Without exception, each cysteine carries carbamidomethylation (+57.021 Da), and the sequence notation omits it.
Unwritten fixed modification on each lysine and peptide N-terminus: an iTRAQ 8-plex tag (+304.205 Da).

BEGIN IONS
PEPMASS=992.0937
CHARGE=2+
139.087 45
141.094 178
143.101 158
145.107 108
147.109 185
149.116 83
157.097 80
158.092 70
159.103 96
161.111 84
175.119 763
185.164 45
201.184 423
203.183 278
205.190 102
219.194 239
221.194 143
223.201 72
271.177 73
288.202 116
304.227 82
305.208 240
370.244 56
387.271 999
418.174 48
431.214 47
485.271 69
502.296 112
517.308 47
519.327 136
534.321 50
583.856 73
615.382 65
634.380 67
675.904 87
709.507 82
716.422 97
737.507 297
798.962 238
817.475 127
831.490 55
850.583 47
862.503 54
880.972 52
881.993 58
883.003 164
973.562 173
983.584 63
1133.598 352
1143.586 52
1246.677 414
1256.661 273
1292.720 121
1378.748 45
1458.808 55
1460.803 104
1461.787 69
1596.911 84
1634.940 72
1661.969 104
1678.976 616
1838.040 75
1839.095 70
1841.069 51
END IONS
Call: KLCGVTTLDVIR
Confidence: confident, 99%
Competing matches: n/a
Theoretical neutral mass: 1982.1808 Da
Share of listed intensity explained: 55%
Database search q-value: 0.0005
Neutral mass: 1982.173 Da
Residues the ladder does not order: G4-V5
Assigned peaks:
m/z 157.097: int(GV)
m/z 158.092: y1-NH3
m/z 175.119: y1
m/z 271.177: y2-NH3
m/z 288.202: y2
m/z 370.244: y3-NH3
m/z 387.271: y3
m/z 418.174: int(CGVT)
m/z 431.214: int(TTLD)
m/z 485.271: y4-NH3
m/z 502.296: y4
m/z 615.382: y5
m/z 634.380: b6²⁺
m/z 675.904: b7-H2O²⁺
m/z 709.507: a1
m/z 716.422: y6
m/z 737.507: b1
m/z 798.962: b9²⁺
m/z 817.475: y7
m/z 850.583: b2
m/z 973.562: y9
m/z 983.584: parent-NH3²⁺
m/z 1133.598: y10
m/z 1246.677: y11
m/z 1596.911: b9
m/z 1678.976: b10-NH3

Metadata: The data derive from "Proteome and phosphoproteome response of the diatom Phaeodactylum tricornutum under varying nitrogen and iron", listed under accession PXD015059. The sample material stems from Phaeodactylum tricornutum. The peptides come from proteins digested with trypsin. MS used: LTQ Orbitrap Velos.